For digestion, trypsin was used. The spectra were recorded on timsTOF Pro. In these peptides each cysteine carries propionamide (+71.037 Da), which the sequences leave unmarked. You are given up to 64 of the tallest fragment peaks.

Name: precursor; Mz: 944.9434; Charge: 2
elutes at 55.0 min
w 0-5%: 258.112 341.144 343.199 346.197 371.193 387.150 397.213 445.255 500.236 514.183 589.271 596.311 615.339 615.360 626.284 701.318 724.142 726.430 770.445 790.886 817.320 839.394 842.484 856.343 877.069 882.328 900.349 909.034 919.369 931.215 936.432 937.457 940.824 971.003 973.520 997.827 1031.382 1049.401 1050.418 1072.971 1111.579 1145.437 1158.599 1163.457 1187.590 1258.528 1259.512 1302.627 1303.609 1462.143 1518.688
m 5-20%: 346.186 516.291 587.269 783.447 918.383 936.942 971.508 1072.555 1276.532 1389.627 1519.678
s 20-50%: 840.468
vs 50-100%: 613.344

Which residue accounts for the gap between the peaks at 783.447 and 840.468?
Spacing 57.021 -> glycine (G), residue mass 57.021.

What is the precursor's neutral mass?
(m/z − 1.00728) × 2 = 1887.872 Da.

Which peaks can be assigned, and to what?
b3 258.11, a4 343.20, y3 346.19, b4 371.19, y4 445.26, b5 500.24, y5 516.29, b6 587.27, y6-NH3 596.31, y6 613.34, y7 726.43, y8 783.45, b8 817.32, y9 840.47, b9-H2O 900.35, b9 918.38, p-NH3^2 936.43, p-NH3^2+i 936.94, y10 971.51, b10-H2O 1031.38, b10 1049.40, y11 1072.56, b12-H2O 1145.44, b12 1163.46, y12 1187.59, b13-H2O 1258.53, b13 1276.53, y13 1302.63, y14 1389.63, y15 1518.69

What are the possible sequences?
GEAIESDDTMGGIPAVNGR
Reliability: 0.99

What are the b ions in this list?
b3, b4, b5, b6, b8, b9, b10, b12 and b13.